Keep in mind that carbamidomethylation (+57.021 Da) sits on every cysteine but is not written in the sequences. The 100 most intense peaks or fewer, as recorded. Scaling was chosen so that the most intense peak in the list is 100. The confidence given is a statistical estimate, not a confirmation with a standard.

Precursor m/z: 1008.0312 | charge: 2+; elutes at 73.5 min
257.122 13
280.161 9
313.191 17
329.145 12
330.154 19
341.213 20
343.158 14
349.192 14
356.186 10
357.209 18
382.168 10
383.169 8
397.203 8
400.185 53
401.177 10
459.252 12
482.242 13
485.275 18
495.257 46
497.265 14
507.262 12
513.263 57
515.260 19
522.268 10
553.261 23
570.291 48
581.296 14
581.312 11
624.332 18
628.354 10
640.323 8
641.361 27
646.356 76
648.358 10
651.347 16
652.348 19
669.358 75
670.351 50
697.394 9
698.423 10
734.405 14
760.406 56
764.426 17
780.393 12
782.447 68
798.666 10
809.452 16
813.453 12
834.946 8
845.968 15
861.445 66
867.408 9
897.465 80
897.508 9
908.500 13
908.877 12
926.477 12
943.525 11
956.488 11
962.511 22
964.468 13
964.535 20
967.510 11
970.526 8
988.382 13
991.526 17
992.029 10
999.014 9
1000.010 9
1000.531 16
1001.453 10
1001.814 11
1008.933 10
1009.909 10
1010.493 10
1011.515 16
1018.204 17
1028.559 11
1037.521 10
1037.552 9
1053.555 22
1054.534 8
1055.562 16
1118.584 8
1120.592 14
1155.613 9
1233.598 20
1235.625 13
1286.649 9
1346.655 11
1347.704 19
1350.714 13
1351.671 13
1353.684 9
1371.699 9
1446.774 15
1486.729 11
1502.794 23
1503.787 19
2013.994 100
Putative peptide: EAQALGVLDGVTTNPSLMAK, 98%
Modified residues: none
Monoisotopic mass: 2014.0405 Da
Precursor error: +3.6 ppm
Share of listed intensity explained: 47%
Bond coverage: 12 of 19
Observed mass: 2014.048 Da
Order taken from the database: E1-Q3, G10-V11, P15-L17, M18-K20
Peak assignments:
* 329.145 = b3
* 349.192 = y3
* 382.168 = b4-H2O
* 400.185 = b4
* 485.275 = a5
* 495.257 = b5-H2O
* 513.263 = b5
* 553.261 = b6-NH3
* 570.291 = b6
* 628.354 = y6-H2O
* 641.361 = a7
* 646.356 = y6
* 651.347 = b7-H2O
* 669.358 = b7
* 760.406 = y7
* 764.426 = b8-H2O
* 782.447 = b8
* 834.946 = y17-H2O²⁺
* 861.445 = y8
* 897.465 = b9
* 962.511 = y9
* 999.014 = parent-H2O²⁺
* 1053.555 = b11
* 1118.584 = y11
* 1233.598 = y12
* 1351.671 = b14-H2O
* 1502.794 = y15
* 1503.787 = y15 iso1

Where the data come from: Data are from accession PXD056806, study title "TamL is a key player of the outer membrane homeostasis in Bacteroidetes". The material is from Flavobacterium johnsoniae. Conditions of this sample: medium: CYE medium. The digesting enzyme was trypsin. Acquired on timsTOF Pro.